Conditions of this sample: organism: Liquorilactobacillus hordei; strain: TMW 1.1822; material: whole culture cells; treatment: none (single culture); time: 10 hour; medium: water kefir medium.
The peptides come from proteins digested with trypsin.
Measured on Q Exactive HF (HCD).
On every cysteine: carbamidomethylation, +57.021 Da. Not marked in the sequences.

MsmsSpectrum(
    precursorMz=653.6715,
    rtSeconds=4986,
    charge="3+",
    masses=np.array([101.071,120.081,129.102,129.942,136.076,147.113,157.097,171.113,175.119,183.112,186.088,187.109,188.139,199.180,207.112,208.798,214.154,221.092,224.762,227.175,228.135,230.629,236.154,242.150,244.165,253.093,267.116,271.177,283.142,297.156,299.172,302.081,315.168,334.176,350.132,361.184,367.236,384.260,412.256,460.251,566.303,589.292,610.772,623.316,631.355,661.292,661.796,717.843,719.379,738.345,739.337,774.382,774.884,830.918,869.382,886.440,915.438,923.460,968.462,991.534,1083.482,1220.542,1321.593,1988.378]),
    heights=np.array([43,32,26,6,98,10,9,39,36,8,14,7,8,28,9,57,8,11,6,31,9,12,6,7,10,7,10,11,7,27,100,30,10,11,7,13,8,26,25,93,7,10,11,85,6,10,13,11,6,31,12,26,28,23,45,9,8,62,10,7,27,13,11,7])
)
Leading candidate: IGQILLTHDVMDYPTSR
Est. probability: 0.99
Next best: -
Modified residues: none
Molecular formula: C86H139N23O27S
Calculated mass: 1957.9931 Da
Error: -0.2 ppm
Share of listed intensity explained: 71%
Cleavages seen: 14 of 16
From protein: Glutamate 5-kinase (proB, A0A3Q8CDI0)
Residues: 100-116
Observed mass: 1957.993 Da
Fragment matches: y1 175.119 | y4 460.251 | y4^2+ 230.629 | y5 623.316 | y6 738.345 | y7 869.382 | y8 968.462 | y9 1083.482 | y10 1220.542 | y10^2+ 610.772 | y11 1321.593 | y11^2+ 661.292 | y12^2+ 717.843 | y13^2+ 774.382 | y14^2+ 830.918 | y16^2+ 923.460 | b2 171.113 | b3 299.172 | b4 412.256 | y15-17^2+ 886.440 | a3 271.177 | a4 384.260 | int GQ 186.088 | int IL-28 199.180 | int QI-28 214.154 | int IL 227.175 | int QI 242.150 | int HD 253.093 | immonium Q 101.071 | immonium Y 136.076 | y11^2+ 13C 661.796 | y13^2+ 13C 774.884